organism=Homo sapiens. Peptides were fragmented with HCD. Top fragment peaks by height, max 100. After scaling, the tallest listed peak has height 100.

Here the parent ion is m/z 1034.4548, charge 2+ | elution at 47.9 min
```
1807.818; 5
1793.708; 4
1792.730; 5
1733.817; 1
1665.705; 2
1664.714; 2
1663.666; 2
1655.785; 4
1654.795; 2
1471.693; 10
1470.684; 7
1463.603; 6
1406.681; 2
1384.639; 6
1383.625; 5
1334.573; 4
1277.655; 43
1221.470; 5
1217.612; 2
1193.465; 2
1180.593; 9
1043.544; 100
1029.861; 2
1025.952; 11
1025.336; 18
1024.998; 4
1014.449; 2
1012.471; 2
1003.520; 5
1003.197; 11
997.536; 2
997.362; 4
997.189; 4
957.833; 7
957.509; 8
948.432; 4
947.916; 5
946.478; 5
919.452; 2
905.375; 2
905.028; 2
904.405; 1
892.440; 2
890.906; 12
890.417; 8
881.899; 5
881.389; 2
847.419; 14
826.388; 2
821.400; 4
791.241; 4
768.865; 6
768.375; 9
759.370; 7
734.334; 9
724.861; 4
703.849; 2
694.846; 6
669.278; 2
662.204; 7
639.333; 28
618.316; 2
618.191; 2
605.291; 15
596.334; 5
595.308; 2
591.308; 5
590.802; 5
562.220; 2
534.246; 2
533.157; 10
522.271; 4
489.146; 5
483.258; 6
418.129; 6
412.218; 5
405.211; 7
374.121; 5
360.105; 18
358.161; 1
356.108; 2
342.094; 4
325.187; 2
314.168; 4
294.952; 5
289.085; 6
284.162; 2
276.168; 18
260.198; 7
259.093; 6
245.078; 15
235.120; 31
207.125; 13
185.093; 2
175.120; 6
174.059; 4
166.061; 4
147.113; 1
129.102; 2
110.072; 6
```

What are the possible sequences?
[Carbamyl]-MDQDEEPHPVLEAEETR (0.99)

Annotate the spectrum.
175.12 = y1; 276.17 = y2; 405.21 = y3; 534.25 = y4; 605.29 = y5; 734.33 = y6; 847.42 = y7; 946.48 = y8; 1043.54 = y9; 522.27 = y9²⁺; 1180.59 = y10; 590.80 = y10²⁺; 1277.66 = y11; 639.33 = y11²⁺; 1406.68 = y12; 703.85 = y12²⁺; 768.38 = y13²⁺; 533.16 = b4; 662.20 = b5; 791.24 = b6; 1221.47 = b10; 1334.57 = b11; 1463.60 = b12; 1663.67 = b14; 1792.73 = b15; 694.85 = y12-H2O²⁺; 759.37 = y13-H2O²⁺; 881.39 = y15-NH3²⁺; 1025.95 = p-NH3²⁺; 207.13 = internal PH-CO; 235.12 = internal PH; 245.08 = internal DE; 259.09 = internal EE; 314.17 = internal LEA; 356.11 = internal DEE-H2O; 374.12 = internal DEE; 110.07 = Imm-H; 591.31 = y10²⁺ 13C

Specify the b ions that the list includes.
b4, b5, b6, b10, b11, b12, b14 and b15.